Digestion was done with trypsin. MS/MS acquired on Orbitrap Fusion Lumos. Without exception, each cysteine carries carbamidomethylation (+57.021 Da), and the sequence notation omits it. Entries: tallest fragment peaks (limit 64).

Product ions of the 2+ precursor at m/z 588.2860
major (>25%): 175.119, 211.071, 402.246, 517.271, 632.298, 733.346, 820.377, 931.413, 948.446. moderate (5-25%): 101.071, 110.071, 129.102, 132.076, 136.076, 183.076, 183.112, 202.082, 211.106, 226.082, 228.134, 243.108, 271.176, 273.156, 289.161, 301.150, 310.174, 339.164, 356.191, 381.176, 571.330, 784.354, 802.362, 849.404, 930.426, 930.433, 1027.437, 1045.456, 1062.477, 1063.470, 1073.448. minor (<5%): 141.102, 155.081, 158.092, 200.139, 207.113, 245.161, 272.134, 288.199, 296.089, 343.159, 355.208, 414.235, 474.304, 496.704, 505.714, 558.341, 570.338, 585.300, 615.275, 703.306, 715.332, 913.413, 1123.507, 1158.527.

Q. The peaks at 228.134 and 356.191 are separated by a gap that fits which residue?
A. Subtraction gives 128.057, which matches the residue mass of glutamine (Q) (128.059).

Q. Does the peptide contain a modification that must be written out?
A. Negative.

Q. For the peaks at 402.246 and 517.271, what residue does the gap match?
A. gap=115.025; residue=aspartate (D); residue mass=115.027

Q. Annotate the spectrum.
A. 101.071: immonium Q; 158.092: y1-NH3; 175.119: y1; 200.139: a2; 211.106: b2-NH3; 228.134: b2; 243.108: internal NQ; 272.134: y2-NH3; 289.161: y2; 339.164: b3-NH3; 343.159: internal DIN; 356.191: b3; 402.246: y3; 517.271: y4; 615.275: y5-NH3; 632.298: y5; 715.332: y6-H2O; 733.346: y6; 802.362: y7-H2O; 820.377: y7; 930.426: y8-H2O; 931.413: y8-NH3; 1045.456: y9-NH3; 1062.477: y9

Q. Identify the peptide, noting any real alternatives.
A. LNQSTDDINR
Estimated confidence: 0.99